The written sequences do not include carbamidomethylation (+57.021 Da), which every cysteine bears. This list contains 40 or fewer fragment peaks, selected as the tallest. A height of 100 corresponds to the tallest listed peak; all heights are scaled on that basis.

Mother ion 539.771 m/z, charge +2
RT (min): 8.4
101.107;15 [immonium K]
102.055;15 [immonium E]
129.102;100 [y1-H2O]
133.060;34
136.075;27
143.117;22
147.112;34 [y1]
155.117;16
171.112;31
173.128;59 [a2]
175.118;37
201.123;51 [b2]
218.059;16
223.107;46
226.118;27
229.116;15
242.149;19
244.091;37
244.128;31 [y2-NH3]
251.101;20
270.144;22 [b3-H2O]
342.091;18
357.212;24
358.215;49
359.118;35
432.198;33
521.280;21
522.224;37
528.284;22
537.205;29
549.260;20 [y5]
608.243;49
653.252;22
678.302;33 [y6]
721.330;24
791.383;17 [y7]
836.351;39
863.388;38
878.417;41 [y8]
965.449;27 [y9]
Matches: {"LSSLENSSNK": 0.99}
Chemical formula: C43H75N13O19; Theoretical neutral mass: 1077.5302 Da; Protein match: Methylcytosine dioxygenase TET2 (TET2, Q6N021)

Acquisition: Sample organism: Homo sapiens. Conditions of this sample: strain: HEK293T; material: cell lysate; extract: anti-FLAG immunoprecipitate, 3×FLAG peptide eluate; time: 48 h after transfection. Digestion enzyme: trypsin. Instrument: Q Exactive HF, HCD.